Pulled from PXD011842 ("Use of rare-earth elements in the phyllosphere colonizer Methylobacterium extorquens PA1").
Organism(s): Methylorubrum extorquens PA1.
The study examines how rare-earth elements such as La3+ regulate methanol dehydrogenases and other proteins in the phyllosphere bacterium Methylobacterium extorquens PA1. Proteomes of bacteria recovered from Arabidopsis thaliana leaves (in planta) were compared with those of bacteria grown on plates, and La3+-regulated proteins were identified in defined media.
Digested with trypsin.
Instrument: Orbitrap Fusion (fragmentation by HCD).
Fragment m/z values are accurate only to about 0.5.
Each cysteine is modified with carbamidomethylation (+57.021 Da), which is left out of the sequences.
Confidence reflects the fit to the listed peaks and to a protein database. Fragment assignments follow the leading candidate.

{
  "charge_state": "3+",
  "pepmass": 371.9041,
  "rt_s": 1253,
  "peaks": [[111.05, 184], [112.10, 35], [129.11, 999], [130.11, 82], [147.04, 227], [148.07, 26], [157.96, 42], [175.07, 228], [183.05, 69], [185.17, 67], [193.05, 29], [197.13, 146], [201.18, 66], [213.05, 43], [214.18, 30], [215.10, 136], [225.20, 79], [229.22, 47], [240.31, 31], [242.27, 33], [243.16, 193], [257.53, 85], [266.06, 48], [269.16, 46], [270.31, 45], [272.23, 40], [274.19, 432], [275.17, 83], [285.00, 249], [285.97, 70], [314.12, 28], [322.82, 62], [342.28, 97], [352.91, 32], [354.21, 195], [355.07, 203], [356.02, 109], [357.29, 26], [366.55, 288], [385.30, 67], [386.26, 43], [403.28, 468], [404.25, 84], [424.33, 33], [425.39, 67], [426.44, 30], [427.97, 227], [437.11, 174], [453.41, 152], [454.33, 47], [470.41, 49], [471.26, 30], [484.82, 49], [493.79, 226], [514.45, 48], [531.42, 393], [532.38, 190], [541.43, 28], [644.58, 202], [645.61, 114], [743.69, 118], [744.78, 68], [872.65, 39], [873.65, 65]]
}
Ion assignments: {"y(1) +R": 175.07, "y(2) +V": 274.19, "y(3) +E": 403.28, "y(4) +K": 531.42, "y(5) +I": 644.58, "y(5) 2+": 322.82, "y(6) +V": 743.69, "y(7) +E": 872.65, "y(7) 2+": 437.11, "y(8) 2+ +I": 493.79, "b(2) +KI": 242.27, "y(3)-H2O": 385.30, "y(7)-H2O 2+": 427.97, "b(2)-NH3": 225.20, "b(3)-NH3": 354.21, "y(3) iso1": 404.25, "y(6) iso1": 744.78}
Likeliest peptide: KIEVIKEVR - 0.99
Monoisotopic mass: 1112.6917 Da
Explained intensity: 39%
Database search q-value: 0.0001